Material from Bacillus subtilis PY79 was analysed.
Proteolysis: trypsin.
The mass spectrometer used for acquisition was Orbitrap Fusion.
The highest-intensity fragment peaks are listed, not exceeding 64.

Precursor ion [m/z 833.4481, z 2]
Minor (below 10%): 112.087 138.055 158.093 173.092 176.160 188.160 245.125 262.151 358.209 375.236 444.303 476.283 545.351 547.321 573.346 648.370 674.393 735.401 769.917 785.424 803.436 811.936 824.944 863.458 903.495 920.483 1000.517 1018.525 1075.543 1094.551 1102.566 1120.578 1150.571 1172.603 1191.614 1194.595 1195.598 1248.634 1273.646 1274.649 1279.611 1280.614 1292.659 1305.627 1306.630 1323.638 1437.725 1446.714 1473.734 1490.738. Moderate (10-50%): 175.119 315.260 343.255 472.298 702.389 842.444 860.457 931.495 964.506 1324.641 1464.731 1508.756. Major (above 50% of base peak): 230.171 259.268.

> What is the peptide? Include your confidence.
1. [TMT6plex]-IETETGASTATISR (very high, 99%)

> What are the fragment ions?
112.087 immonium R-17; 158.093 y_1-17; 173.092 int(TA); 175.119 y_1; 230.171 intact tag; 245.125 y_2-17; 262.151 y_2; 315.260 a_1; 343.255 b_1; 358.209 y_3-17; 375.236 y_3; 444.303 a_2; 472.298 b_2; 476.283 y_4; 545.351 a_3; 547.321 y_5; 573.346 b_3; 648.370 y_6; 674.393 a_4; 702.389 b_4; 735.401 y_7; 785.424 b_5-18; 803.436 b_5; 842.444 b_6-18; 860.457 b_6; 863.458 y_9; 903.495 a_7; 931.495 b_7; 964.506 y_10; 1000.517 b_8-18; 1018.525 b_8; 1075.543 y_11-18; 1172.603 b_10-18; 1194.595 y_12; 1195.598 y_12 M+1; 1273.646 b_11-18; 1274.649 b_11-18 M+1; 1305.627 y_13-18; 1306.630 y_13-18 M+1; 1323.638 y_13; 1324.641 y_13 M+1

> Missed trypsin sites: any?
It has none.

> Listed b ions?
b1, b2, b3, b4, b5, b6, b7 and b8.

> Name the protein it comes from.
Uncharacterized protein YerC (yerC, Q7BVT7), residues 62 to 75.